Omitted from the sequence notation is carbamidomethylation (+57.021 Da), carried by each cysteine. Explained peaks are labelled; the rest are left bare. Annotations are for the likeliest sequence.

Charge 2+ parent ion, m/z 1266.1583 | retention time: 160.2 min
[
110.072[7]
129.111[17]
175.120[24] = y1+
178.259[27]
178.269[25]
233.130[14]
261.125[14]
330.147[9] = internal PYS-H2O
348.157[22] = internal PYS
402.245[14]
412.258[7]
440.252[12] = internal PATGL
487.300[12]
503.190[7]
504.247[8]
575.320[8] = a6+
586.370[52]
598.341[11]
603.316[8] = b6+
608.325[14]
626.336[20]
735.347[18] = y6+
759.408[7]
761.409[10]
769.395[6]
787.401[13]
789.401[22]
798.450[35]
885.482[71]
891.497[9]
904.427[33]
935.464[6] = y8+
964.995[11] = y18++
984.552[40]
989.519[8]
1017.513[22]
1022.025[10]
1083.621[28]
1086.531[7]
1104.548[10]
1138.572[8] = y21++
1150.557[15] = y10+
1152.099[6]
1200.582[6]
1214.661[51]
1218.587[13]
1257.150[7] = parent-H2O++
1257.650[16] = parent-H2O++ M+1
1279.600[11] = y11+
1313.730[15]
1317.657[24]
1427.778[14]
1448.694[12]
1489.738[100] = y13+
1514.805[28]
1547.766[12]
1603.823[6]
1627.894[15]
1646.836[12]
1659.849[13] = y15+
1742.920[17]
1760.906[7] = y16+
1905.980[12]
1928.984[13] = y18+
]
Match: VGVPYSPATGLPIESQTVSQMVDR
ID confidence: 0.90
Modifications: none
Elemental formula: C110H179N29O37S
Precursor mass error: +11.2 ppm
Matched intensity: 27%
Bonds covered: 10 of 23
From protein: UvrABC system protein A (uvrA, Q2K8E5)
Protein positions: 118-141
Observed mass: 2530.302 Da

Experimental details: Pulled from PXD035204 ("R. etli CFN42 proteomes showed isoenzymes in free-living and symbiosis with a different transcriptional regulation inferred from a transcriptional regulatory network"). The analysed material came from Rhizobium etli CFN 42. Comparative proteomics of Rhizobium etli CFN42 grown free-living for 6 h in ammonium-succinate minimal medium versus bacteroids isolated from Phaseolus vulgaris nodules at 18 days post-inoculation. Protein profiles were used to identify condition-specific isoenzymes and to infer transcriptional regulatory networks for each state. The sample: strain: CFN42; material: bacteroids from root nodules; setting: symbiosis with Phaseolus vulgaris; time: 18 days post-inoculation. Protein digestion was performed with trypsin. MS2 spectra: HCD, acquired on LTQ.